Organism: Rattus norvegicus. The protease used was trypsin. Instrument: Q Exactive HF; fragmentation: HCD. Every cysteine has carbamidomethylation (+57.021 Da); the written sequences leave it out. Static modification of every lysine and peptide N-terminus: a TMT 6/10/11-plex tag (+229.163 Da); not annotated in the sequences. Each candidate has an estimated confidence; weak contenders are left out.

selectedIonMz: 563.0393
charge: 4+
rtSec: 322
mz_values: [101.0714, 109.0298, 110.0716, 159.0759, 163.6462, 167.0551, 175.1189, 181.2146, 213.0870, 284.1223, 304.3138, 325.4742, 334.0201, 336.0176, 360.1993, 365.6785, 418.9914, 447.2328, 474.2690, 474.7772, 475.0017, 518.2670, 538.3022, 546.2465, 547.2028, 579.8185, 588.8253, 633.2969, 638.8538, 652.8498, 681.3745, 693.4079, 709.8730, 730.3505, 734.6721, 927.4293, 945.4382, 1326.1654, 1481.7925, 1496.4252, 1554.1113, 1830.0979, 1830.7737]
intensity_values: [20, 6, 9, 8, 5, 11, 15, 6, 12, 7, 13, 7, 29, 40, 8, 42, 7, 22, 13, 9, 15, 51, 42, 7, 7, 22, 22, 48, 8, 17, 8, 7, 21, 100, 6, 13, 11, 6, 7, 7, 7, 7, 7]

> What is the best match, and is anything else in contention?
RPHQQAQTQGGTPDASQGR (0.99)

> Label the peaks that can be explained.
Q immonium at 101.0714; H immonium at 110.0716; int. GT at 159.0759; y1 at 175.1189; int. PD at 213.0870; int. PDA at 284.1223; y3 at 360.1993; y7++ at 365.6785; y4 at 447.2328; b6++ at 474.2690; y5 at 518.2670; b7++ at 538.3022; b8-H2O++ at 579.8185; b8++ at 588.8253; y6 at 633.2969; b9++ at 652.8498; b10++ at 681.3745; b11++ at 709.8730; y7 at 730.3505; y10-H2O at 927.4293; y10 at 945.4382

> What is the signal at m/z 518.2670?
m/z: 518.2670 | Ion: y5 | Description: the last 5 residues (ASQGR), charge 1+

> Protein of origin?
KIAA1671 homolog (Kiaa1671, A0A0G2JZ88), residues 968 to 986 (shared; other genes: 1).